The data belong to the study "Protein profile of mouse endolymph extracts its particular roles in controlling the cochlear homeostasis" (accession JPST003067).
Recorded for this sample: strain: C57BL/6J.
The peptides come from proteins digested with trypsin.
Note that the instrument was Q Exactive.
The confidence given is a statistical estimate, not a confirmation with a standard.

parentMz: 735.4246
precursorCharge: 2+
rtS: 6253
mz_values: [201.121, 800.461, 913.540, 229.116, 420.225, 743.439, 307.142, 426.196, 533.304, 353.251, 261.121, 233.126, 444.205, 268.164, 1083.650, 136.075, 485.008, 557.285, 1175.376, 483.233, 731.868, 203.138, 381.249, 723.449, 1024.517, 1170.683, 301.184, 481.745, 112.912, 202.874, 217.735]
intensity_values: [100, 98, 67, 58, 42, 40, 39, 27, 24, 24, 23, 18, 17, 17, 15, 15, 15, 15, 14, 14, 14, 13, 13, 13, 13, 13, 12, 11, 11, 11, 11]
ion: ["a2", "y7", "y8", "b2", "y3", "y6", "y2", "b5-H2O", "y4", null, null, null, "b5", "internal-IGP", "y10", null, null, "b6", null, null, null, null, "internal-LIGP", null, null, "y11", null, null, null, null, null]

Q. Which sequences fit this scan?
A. DIASGLIGPLILC[Carbamidomethyl]K
Estimated confidence: 0.99